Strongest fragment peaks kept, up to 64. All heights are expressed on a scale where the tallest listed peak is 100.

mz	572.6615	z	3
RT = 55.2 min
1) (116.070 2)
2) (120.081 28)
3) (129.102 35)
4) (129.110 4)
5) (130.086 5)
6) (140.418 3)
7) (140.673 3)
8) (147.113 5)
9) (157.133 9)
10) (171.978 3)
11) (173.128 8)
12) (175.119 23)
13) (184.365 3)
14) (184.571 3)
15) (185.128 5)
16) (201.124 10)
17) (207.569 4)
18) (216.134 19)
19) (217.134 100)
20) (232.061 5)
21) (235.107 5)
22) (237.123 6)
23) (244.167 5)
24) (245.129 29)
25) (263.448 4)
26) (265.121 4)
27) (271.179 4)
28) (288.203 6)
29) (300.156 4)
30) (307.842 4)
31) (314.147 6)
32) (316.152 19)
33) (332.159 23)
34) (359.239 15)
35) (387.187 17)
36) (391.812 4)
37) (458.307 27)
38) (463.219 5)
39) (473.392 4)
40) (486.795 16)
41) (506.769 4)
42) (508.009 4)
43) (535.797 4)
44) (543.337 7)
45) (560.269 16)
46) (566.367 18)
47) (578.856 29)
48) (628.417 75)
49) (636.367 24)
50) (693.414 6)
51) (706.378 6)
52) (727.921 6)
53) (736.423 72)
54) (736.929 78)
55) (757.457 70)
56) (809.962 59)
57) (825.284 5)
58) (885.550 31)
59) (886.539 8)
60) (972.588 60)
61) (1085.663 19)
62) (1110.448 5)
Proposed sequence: PFSLDALSKEGIVALR (prob. 99%)
Mass error: +0.5 ppm | Explained intensity: 85% | Protein match: T-complex protein 1 subunit zeta (CCT6A, P40227) | Location: 299-314 | Taxon: Homo sapiens | Measured neutral mass: 1714.963 Da | Stretches of unproven order: G11-I12
Interpreted peaks:
1) (116.070 2) = n/a
2) (120.081 28) = imm. F
3) (129.102 35) = n/a
4) (129.110 4) = n/a
5) (130.086 5) = n/a
6) (140.418 3) = n/a
7) (140.673 3) = n/a
8) (147.113 5) = n/a
9) (157.133 9) = AL-CO internal
10) (171.978 3) = n/a
11) (173.128 8) = SL-CO internal
12) (175.119 23) = y1
13) (184.365 3) = n/a
14) (184.571 3) = n/a
15) (185.128 5) = AL internal
16) (201.124 10) = SL internal
17) (207.569 4) = n/a
18) (216.134 19) = SK internal
19) (217.134 100) = a2
20) (232.061 5) = n/a
21) (235.107 5) = FS internal
22) (237.123 6) = n/a
23) (244.167 5) = n/a
24) (245.129 29) = b2
25) (263.448 4) = n/a
26) (265.121 4) = n/a
27) (271.179 4) = y2-NH3
28) (288.203 6) = y2
29) (300.156 4) = LDA internal
30) (307.842 4) = n/a
31) (314.147 6) = b3-H2O
32) (316.152 19) = SLD internal
33) (332.159 23) = b3
34) (359.239 15) = y3
35) (387.187 17) = SLDA internal
36) (391.812 4) = n/a
37) (458.307 27) = y4
38) (463.219 5) = FSLD internal
39) (473.392 4) = n/a
40) (486.795 16) = y9²⁺
41) (506.769 4) = n/a
42) (508.009 4) = n/a
43) (535.797 4) = n/a
44) (543.337 7) = y10²⁺
45) (560.269 16) = b5
46) (566.367 18) = n/a
47) (578.856 29) = y11²⁺
48) (628.417 75) = y6
49) (636.367 24) = y12²⁺
50) (693.414 6) = n/a
51) (706.378 6) = b14-NH3²⁺
52) (727.921 6) = y14-NH3²⁺
53) (736.423 72) = y14²⁺
54) (736.929 78) = y14²⁺ iso1
55) (757.457 70) = y7
56) (809.962 59) = y15²⁺
57) (825.284 5) = n/a
58) (885.550 31) = y8
59) (886.539 8) = n/a
60) (972.588 60) = y9
61) (1085.663 19) = y10
62) (1110.448 5) = n/a

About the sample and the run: Species sampled: Homo sapiens. Fragmentation = HCD.